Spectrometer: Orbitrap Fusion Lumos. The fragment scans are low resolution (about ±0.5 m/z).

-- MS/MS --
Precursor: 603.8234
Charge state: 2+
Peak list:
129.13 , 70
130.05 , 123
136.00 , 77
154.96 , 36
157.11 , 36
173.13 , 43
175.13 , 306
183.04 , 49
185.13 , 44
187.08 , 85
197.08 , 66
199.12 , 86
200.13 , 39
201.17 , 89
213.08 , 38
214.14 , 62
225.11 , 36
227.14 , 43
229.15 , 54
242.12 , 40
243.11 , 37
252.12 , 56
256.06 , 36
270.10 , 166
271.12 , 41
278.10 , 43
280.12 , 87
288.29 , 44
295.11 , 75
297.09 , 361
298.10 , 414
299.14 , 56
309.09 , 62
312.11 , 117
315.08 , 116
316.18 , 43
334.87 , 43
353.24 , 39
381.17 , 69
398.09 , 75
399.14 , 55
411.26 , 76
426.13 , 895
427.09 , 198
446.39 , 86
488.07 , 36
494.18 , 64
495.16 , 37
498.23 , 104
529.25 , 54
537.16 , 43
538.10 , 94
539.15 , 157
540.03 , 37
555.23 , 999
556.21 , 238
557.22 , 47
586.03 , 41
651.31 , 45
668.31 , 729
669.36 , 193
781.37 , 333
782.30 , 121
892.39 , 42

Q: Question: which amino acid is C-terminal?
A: Arginine, written R.

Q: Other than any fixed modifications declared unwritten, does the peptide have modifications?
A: Yes. Mods: ammonia loss on the N-terminus.

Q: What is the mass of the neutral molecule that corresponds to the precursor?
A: 1205.632 Da = 2 × (m/z − 1.00728).

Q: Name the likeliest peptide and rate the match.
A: [Ammonia-loss]-QWQLLGSVHR
Conf.: near certain

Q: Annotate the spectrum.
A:
mz,ion
157.11,y1-18
175.13,y1
270.10,a2
278.10,y5(2+)
280.12,b2-18
295.11,y2-17
298.10,b2
312.11,y2
398.09,a3
411.26,y3
426.13,b3
427.09,b3 isotope
446.39,y8-18(2+)
498.23,y4
537.16,y5-18
539.15,b4
540.03,b4 isotope
555.23,y5
556.21,y5 isotope
651.31,y6-17
668.31,y6
669.36,y6 isotope
781.37,y7
782.30,y7 isotope

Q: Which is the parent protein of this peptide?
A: Pre-B-cell leukemia transcription factor-interacting protein 1 (Pbxip1, A2VD12), residues 397 to 406.